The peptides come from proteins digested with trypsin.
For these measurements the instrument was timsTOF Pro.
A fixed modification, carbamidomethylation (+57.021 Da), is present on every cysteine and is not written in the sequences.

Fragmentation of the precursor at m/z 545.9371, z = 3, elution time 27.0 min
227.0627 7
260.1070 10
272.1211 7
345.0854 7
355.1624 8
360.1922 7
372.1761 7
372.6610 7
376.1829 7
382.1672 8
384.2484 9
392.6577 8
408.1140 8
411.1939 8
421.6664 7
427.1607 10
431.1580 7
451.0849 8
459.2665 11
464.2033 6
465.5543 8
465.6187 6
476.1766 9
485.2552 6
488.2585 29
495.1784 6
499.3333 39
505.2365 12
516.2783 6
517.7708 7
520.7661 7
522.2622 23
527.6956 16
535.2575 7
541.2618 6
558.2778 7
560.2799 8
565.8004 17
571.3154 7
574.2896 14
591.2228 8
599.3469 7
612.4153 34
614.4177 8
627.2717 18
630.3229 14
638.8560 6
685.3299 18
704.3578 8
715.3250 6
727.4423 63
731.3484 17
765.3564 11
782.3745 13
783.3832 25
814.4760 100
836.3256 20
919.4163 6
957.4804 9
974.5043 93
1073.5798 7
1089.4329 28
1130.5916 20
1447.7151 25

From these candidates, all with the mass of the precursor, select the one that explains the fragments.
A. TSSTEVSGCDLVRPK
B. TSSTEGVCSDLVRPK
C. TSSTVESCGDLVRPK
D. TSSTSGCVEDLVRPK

B, i.e. TSSTEGVCSDLVRPK. How many b and y ions does each candidate match? 8 for A, 10 for B, 6 for C and 6 for D.

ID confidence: near certain, 99%
Peak labels: 499.3333 is y4, 612.4153 is y5, 727.4423 is y6, 814.4760 is y7, 974.5043 is y8, 1073.5798 is y9, 1130.5916 is y10, 565.8004 is y10++, 630.3229 is y11++, 1447.7151 is y13, 957.4804 is y8-NH3, 260.1070 is VC internal, 476.1766 is CSDL internal